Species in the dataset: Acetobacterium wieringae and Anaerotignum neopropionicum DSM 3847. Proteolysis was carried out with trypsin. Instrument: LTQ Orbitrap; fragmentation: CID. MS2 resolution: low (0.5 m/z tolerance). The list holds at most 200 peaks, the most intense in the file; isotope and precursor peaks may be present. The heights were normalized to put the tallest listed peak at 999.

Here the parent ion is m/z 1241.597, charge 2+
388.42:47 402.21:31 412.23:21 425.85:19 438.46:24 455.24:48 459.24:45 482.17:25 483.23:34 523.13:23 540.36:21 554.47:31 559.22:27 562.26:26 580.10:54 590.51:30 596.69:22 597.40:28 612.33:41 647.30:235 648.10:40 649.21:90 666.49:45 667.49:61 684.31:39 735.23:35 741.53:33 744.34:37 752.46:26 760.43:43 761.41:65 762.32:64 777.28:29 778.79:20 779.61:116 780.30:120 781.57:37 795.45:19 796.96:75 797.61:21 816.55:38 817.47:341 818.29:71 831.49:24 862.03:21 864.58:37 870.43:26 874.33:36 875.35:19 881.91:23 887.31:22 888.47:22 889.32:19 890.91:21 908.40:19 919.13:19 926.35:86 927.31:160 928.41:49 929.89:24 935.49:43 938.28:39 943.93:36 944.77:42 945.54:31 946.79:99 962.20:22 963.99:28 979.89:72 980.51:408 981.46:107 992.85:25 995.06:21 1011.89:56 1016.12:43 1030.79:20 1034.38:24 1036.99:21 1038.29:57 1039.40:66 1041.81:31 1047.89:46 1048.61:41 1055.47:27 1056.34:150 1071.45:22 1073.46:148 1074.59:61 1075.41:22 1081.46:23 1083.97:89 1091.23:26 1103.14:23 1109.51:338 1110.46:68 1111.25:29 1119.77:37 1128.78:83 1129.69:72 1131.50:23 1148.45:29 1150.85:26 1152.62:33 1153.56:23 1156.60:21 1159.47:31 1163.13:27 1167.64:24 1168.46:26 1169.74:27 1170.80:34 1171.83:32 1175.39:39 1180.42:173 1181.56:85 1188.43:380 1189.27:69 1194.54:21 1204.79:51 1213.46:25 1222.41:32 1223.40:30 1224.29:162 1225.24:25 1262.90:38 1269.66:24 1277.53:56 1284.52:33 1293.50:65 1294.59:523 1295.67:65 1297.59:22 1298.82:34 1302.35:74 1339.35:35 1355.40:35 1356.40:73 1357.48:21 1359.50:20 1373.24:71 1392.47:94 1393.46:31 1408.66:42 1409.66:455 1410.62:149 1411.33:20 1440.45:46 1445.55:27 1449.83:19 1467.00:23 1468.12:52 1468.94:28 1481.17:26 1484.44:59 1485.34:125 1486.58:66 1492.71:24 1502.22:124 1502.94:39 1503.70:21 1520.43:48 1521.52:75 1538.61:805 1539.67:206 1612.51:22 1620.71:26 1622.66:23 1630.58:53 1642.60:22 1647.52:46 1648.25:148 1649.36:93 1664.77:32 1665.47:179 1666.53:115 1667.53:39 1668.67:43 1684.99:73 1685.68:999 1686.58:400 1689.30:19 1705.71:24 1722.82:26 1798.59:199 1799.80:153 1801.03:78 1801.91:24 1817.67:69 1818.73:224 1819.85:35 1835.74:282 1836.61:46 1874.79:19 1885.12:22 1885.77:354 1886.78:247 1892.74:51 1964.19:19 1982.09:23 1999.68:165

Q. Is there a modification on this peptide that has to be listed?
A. No modifications to list.

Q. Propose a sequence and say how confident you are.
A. GPAWANSLFEDNAEYGLGMAAAVK 99%

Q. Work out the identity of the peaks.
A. 1685.68 -> y16, 1538.61 -> y15, 1294.59 -> y13, 1409.66 -> y14, 980.51 -> y10, 1686.58 -> y16 iso1, 1188.43 -> b11, 1885.77 -> y18, 817.47 -> y9, 1109.51 -> y11, 1835.74 -> b17, 1886.78 -> y18 iso1, 647.30 -> y7, 1818.73 -> b17-NH3, 1539.67 -> y15 iso1, 1798.59 -> y17, 1180.42 -> y12, 1999.68 -> y19, 927.31 -> b9-NH3, 1056.34 -> b10-NH3, 1410.62 -> y14 iso1, 1073.46 -> b10, 780.30 -> b8-NH3, 981.46 -> y10 iso1, 1392.47 -> y14-NH3, 926.35 -> b9-H2O, 1181.56 -> y12 iso1, 818.29 -> y9 iso1, 1189.27 -> b11 iso1, 1110.46 -> y11 iso1, 1295.67 -> y13 iso1, 1074.59 -> b10 iso1, 1277.53 -> y13-NH3, 580.10 -> b6-NH3, 1892.74 -> b18, 928.41 -> b9-NH3 iso1, 455.24 -> a5, 1836.61 -> b17 iso1, 459.24 -> y5, 760.43 -> y8, 648.10 -> y7 iso1, 684.31 -> b7, 1819.85 -> b17-NH3 iso1, 483.23 -> b5, 1284.52 -> b12-H2O, 1393.46 -> y14-NH3 iso1, 1055.47 -> b10-H2O, 1705.71 -> b16-NH3, 1874.79 -> b18-H2O